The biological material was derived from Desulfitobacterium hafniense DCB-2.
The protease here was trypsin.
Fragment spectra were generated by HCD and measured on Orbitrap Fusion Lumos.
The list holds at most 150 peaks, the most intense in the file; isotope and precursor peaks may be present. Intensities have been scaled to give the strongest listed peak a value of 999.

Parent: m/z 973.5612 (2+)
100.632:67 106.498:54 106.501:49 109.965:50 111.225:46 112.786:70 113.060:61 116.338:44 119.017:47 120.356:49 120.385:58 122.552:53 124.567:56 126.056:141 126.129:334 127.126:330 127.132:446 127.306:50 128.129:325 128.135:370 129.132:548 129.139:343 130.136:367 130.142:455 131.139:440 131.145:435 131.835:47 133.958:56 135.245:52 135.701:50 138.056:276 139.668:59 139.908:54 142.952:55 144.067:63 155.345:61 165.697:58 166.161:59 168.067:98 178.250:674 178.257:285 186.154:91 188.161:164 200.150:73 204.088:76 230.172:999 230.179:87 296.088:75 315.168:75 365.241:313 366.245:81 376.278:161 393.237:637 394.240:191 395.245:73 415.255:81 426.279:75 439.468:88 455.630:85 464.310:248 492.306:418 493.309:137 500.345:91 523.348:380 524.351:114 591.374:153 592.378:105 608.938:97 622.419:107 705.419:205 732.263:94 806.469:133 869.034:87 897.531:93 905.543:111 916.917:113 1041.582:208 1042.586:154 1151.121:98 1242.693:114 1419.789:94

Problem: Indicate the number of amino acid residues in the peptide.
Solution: The peptide is 14 residues long.

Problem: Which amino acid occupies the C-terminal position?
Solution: K (lysine).

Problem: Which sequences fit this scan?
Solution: [TMT6plex]-YVVNTVGSSSTVFK[TMT6plex]
Probability: 99%

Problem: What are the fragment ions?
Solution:
tag reporter: 126.129
tag reporter: 127.126
tag reporter: 127.132
tag reporter: 128.129
tag reporter: 128.135
tag reporter: 129.132
tag reporter: 129.139
tag reporter: 130.136
tag reporter: 130.142
tag reporter: 131.139
tag reporter: 131.145
tag ion: 230.172
int(VNT): 315.168
a1: 365.241
a1 M+1: 366.245
y1: 376.278
b1: 393.237
b1 M+1: 394.240
b1 M+2: 395.245
a2: 464.310
b2: 492.306
b2 M+1: 493.309
y2: 523.348
y2 M+1: 524.351
b3: 591.374
b3 M+1: 592.378
y3: 622.419
b4: 705.419
b5: 806.469
y6: 897.531
b6: 905.543
y8: 1041.582
y8 M+1: 1042.586